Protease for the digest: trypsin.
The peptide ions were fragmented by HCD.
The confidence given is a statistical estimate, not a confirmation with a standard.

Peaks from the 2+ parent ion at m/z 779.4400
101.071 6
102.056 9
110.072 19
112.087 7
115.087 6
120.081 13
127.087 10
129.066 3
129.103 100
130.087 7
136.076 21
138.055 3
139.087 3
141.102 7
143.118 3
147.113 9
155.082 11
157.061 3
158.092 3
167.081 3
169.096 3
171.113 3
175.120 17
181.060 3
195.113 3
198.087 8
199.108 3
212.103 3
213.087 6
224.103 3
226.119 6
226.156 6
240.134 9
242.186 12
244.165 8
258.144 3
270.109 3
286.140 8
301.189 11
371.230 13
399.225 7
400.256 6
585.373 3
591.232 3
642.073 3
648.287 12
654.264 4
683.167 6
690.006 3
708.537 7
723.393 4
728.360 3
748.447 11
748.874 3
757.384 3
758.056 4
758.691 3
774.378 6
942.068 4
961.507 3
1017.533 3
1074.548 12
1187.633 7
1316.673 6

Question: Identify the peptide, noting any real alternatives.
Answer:
- IKELGGPDYGKVGPK	fairly high, 90%

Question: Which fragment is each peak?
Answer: 102.056 imm(E); 129.103 y1-H2O; 130.087 y1-NH3; 136.076 imm(Y); 147.113 y1; 212.103 internal-GGP; 226.156 y2-H2O; 242.186 b2; 244.165 y2; 270.109 internal-GPD; 301.189 y3; 371.230 b3; 400.256 y4; 585.373 y6; 748.447 y7; 1017.533 y10; 1074.548 y11; 1187.633 y12; 1316.673 y13

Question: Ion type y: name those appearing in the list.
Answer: y1, y2, y3, y4, y6, y7, y10, y11, y12 and y13.

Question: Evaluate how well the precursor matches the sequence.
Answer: Error in ppm: +5.9 (calculated m/z 779.4354).

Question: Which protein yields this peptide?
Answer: Pre-mRNA-splicing factor ISY1 homolog (ISY1, Q9ULR0), residues 91 to 105.

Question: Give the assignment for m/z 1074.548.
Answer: m/z 1074.548 is labelled y11, which refers to the last 11 residues (GGPDYGKVGPK), charge 1+.